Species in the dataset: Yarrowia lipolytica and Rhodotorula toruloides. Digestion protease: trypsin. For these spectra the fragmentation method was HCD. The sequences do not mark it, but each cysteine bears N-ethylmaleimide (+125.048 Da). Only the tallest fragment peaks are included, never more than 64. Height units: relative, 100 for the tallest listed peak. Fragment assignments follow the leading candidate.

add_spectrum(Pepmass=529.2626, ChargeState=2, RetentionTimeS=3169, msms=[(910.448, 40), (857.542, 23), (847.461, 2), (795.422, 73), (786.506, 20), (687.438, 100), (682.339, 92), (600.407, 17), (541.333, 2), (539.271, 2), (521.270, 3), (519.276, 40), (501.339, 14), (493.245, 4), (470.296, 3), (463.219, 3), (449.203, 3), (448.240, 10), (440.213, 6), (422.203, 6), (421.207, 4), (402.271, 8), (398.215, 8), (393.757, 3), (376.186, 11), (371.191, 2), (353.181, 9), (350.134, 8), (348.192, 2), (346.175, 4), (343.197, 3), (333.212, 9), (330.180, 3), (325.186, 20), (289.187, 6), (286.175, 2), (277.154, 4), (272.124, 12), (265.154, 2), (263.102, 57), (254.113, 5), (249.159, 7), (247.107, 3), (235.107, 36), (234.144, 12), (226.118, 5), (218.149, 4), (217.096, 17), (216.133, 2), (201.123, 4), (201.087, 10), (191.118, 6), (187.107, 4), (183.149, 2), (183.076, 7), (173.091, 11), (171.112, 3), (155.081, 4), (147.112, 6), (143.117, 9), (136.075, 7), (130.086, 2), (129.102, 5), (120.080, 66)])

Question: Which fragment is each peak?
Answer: 120.080: imm. F, 129.102: y1-H2O, 130.086: y1-NH3, 136.075: imm. Y, 147.112: y1, 187.107: int. VS, 216.133: y2-H2O, 234.144: y2, 235.107: a2, 249.159: int. IY-CO, 263.102: b2, 277.154: int. IY, 333.212: y3, 348.192: a3, 350.134: int. YAD, 376.186: b3, 398.215: y7(2+), 448.240: y4, 449.203: int. YADV, 463.219: int. DIYA, 519.276: y5, 682.339: y6, 795.422: y7, 910.448: y8

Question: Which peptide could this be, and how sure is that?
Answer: FDIYADVSK - 99%
Probable co-eluting peptide: EAAVSVVLAAK, charge 2, m/z 529.31; its peaks: 201.087: b2, 218.149: y2, 272.124: b3, 289.187: y3, 371.191: b4, 402.271: y4, 501.339: y5, 600.407: y6, 687.438: y7, 786.506: y8, 857.542: y9